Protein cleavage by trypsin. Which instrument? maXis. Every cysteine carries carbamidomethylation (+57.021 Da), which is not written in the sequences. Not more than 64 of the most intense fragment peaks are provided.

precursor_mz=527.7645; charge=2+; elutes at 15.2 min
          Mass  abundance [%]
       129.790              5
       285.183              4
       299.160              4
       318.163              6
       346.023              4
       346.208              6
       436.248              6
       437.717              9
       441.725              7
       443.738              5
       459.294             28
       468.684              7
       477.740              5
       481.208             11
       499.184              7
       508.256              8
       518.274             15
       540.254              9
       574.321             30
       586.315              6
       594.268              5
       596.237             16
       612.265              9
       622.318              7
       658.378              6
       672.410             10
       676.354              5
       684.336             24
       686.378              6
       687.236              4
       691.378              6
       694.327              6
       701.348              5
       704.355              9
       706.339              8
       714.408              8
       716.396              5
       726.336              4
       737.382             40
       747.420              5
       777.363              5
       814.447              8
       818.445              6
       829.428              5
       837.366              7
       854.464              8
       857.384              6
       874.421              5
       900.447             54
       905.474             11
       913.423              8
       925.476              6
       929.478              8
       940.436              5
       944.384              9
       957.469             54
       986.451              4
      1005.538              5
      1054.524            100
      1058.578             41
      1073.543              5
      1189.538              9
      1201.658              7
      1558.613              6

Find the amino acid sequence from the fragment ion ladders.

In neutral form, the 2+ precursor at m/z 527.7645 has a mass of 1053.514 Da.

From a start of water plus a proton (19.018), the y ions read from the C-terminal end:
y? 346.208: +327.190 = a gap (residues unknown)
y? 459.294: +113.086 = L/I
y? 574.321: +115.027 = D
y? 737.382: +163.061 = Y
y? 900.447: +163.065 = Y
y? 957.469: +57.022 = G
From the final y ion to the full peptide (MH+): 97.05 = P

b ions, from the N-terminus, starting at a proton (1.007):
b? 481.208: +480.201 = a gap (residues unknown)
b? 596.237: +115.029 = D

Partial sequence: PGYYDL[327.190 Da]. Each L may be isoleucine.

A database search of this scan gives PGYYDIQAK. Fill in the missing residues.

QAK weighs 327.191, for the gap of 327.190.
The whole peptide comes to 1053.513 Da, against 1053.514 measured.

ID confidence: high
Annotation: y3 at 346.208; y7-18^2 at 441.725; y4 at 459.294; b4 at 481.208; internal GYYD at 499.184; y5 at 574.321; b5 at 596.237; y6 at 737.382; y7 at 900.447; y8-17 at 940.436; y8 at 957.469; p at 1054.524